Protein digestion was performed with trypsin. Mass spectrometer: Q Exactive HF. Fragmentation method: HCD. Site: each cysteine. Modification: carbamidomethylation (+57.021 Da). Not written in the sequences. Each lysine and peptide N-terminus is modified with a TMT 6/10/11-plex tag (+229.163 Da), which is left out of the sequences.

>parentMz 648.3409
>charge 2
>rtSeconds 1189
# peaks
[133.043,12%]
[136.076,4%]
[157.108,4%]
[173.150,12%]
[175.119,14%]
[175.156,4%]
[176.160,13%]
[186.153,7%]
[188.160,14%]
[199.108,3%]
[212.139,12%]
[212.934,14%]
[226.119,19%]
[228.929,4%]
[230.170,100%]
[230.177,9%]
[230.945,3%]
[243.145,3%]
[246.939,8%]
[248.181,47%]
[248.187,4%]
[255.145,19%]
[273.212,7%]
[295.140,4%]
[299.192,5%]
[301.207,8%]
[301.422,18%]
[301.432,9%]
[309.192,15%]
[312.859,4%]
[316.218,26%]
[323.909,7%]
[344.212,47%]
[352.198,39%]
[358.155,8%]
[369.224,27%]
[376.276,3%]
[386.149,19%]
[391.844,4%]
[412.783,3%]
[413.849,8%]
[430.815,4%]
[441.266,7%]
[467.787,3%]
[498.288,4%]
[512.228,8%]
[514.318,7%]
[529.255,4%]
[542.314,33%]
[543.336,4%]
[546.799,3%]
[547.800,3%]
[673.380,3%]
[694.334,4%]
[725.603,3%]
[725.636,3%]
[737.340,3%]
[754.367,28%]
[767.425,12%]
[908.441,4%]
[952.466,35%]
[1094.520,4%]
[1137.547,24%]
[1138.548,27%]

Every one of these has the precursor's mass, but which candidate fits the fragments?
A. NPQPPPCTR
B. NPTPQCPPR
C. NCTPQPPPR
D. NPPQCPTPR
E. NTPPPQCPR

Candidate B, NPTPQCPPR.

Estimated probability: 99%
Annotated peaks:
230.170: intact tag
344.212: b1
352.198: y3-NH3
952.466: y8
542.314: b3
754.367: y6
369.224: y3
316.218: a1
255.145: y2-NH3
386.149: internal PQC
175.119: y1
767.425: b5
133.043: imm C(cam)
512.228: y4-NH3
514.318: a3
441.266: b2
529.255: y4
157.108: y1-H2O
737.340: y6-NH3